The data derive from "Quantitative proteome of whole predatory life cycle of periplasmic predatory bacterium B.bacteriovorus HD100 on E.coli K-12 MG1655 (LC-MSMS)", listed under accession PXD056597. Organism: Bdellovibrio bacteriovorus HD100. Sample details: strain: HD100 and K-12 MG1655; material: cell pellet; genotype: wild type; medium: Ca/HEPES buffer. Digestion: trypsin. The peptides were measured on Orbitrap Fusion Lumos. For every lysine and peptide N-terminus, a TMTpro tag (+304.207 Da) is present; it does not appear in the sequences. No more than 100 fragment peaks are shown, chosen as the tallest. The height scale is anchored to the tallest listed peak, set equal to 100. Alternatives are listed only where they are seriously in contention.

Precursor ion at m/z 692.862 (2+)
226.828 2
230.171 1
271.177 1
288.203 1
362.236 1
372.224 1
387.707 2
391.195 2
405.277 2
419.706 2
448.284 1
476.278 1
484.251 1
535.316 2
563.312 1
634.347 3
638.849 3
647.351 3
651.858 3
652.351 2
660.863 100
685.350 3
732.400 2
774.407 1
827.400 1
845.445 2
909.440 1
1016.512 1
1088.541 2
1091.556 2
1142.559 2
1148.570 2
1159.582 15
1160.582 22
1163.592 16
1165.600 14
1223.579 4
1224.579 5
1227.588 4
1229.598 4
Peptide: GNSAM[+15.9949]GASTLR
Est. probability: 0.90
Mods: oxidation on M5; Molecular formula: C49[13C]7H98N16[15N]2O20S; Protein: Uncharacterized protein (Bd0674, Q6MQ13); Residues: 108-118; Neutral mass: 1383.709 Da; Order not fixed by the main ion series: M5-A7, S8-T9, L10-R11
Annotated peaks: 271.177 -> y2-NH3 | 288.203 -> y2 | 362.236 -> b1 | 372.224 -> y3-NH3 | 448.284 -> a2 | 476.278 -> b2 | 535.316 -> a3 | 563.312 -> b3 | 634.347 -> b4 | 660.863 -> prec-CH4SO++ | 774.407 -> b6-CH4SO | 845.445 -> y9-CH4SO | 909.440 -> b7